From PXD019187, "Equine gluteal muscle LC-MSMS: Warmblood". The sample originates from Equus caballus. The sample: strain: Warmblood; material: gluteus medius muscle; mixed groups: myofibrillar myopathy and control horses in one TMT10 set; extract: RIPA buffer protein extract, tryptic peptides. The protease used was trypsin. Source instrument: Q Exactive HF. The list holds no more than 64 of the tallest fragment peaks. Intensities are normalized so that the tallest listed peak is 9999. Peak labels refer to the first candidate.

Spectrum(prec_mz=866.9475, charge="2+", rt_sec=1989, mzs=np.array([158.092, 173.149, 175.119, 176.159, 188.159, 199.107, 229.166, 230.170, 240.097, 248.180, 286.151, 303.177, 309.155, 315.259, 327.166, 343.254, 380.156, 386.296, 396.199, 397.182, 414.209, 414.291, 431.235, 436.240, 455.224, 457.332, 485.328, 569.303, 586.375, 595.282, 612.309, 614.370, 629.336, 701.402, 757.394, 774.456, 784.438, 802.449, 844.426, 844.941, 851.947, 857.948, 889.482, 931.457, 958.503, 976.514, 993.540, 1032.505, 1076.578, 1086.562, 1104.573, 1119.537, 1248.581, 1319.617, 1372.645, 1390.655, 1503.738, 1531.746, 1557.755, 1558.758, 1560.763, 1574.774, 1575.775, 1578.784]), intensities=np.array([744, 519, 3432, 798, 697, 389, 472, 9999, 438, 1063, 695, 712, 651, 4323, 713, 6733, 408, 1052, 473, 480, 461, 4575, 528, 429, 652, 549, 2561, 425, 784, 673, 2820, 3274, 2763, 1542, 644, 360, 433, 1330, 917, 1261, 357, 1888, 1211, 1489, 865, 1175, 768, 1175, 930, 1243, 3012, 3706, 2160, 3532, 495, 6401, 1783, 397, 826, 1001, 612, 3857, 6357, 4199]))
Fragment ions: 175.119 -> y1 +R | 303.177 -> y2 +Q | 431.235 -> y3 +Q | 629.336 -> y5 +PT | 757.394 -> y6 +Q | 844.426 -> y7 +S | 931.457 -> y8 +S | 1032.505 -> y9 +T | 1119.537 -> y10 +S | 1248.581 -> y11 +E | 1319.617 -> y12 +A | 1390.655 -> y13 +A | 343.254 -> b1 +[+229.1629]-L | 414.291 -> b2 +A | 485.328 -> b3 +A | 614.370 -> b4 +E | 701.402 -> b5 +S | 802.449 -> b6 +T | 889.482 -> b7 +S | 976.514 -> b8 +S | 1104.573 -> b9 +Q | 158.092 -> y1-NH3 | 286.151 -> y2-NH3 | 414.209 -> y3-NH3 | 612.309 -> y5-NH3 | 1372.645 -> y13-H2O | 784.438 -> b6-H2O | 958.503 -> b8-H2O | 1086.562 -> b9-H2O | 315.259 -> a1 | 386.296 -> a2 | 457.332 -> a3 | 586.375 -> a4 | 774.456 -> a6 | 1076.578 -> a9 | 857.948 -> prec-H2O²⁺ | 199.107 -> int. PT | 309.155 -> int. QPT-H2O | 327.166 -> int. QPT | 455.224 -> int. QPTQ | 230.170 -> intact tag
Best hit: [+229.1629]-LAAESTSSQPTQQR (99%)
Modified residues: a TMT 6/10/11-plex tag on the N-terminus; Molecular formula: C68[13C]4H122N21[15N]O27; Theoretical neutral mass: 1731.8954 Da; Precursor error: -8.6 ppm; Explained intensity: 75%; Bonds covered: 12 of 13; From protein: Dystrobrevin alpha (DTNA, A0A3Q2HM77); Location: 471-484; Observed mass: 1731.880 Da; Stretches of unproven order: P10-T11